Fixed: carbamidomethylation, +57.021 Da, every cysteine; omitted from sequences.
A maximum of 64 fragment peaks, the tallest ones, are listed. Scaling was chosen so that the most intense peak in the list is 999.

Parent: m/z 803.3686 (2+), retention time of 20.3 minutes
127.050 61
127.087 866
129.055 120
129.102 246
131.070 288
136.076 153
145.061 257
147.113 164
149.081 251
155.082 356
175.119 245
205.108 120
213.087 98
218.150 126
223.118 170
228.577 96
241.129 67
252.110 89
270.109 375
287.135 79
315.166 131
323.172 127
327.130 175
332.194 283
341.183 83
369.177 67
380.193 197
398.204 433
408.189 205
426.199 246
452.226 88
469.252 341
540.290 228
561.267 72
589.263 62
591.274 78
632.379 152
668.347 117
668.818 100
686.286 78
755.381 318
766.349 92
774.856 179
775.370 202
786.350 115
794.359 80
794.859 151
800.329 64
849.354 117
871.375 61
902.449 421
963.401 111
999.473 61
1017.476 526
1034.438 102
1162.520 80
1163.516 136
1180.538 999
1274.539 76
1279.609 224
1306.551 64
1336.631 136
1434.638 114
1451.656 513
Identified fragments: a2 127.087, y1-H2O 129.102, immonium Y 136.076, y1 147.113, b2 155.082, internal-PN(deam) 213.087, y2 218.150, internal-HN 252.110, b3 270.109, internal-SQA 287.135, y3-NH3 315.166, b4 327.130, y3 332.194, internal-PN(deam)GV 369.177, a5 398.204, b5-H2O 408.189, b5 426.199, y4-NH3 452.226, y4 469.252, y5 540.290, a6 561.267, b6 589.263, y6 668.347, y12 2+ 668.818, y7 755.381, y14-NH3 2+ 766.349, y14 2+ 774.856, parent-H2O 2+ 794.359, parent-NH3 2+ 794.859, y8 902.449, y9-H2O 999.473, y9 1017.476, y10-H2O 1162.520, y10-NH3 1163.516, y10 1180.538, b12 1274.539, y11 1279.609, y12 1336.631, y13-NH3 1434.638, y13 1451.656
Rank 1: GPN(deam)GVYDFSQAHNAK 99%
Chemical formula: C70H100N20O24
Share of listed intensity explained: 74%
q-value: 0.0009
Protein match: Melanoma-associated antigen D1 (MAGED1, Q9Y5V3)
Protein positions: 87-101
Precursor neutral mass: 1604.723 Da

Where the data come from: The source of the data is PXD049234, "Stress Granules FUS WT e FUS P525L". Taxon: Homo sapiens. Conditions of this sample: material: stress granule immunoprecipitate; genotype: FUS P525L; treatment: anti-GFP pull-down (GFP-G3BP1); stress: sodium arsenite 0.5 mM. Proteolysis was carried out with trypsin. Data were collected with HCD fragmentation on Orbitrap Exploris 480.